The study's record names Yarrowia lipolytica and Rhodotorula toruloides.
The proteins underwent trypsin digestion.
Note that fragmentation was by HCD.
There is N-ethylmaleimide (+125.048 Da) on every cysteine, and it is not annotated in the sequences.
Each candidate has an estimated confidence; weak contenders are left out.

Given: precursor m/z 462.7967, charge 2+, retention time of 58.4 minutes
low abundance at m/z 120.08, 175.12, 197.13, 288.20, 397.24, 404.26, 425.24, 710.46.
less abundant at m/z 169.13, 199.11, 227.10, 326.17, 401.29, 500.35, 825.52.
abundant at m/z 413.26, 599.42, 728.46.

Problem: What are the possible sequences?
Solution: VPEVVLIR
Chance of being right: 99%

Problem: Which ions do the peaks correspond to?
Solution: 413.26 (y7^2+), 728.46 (y6), 599.42 (y5), 825.52 (y7), 500.35 (y4), 227.10 (internal PE), 326.17 (b3), 199.11 (internal PE-28), 169.13 (a2), 401.29 (y3), 197.13 (b2), 404.26 (y7-18^2+), 175.12 (y1), 425.24 (b4), 288.20 (y2), 710.46 (y6-18), 397.24 (a4)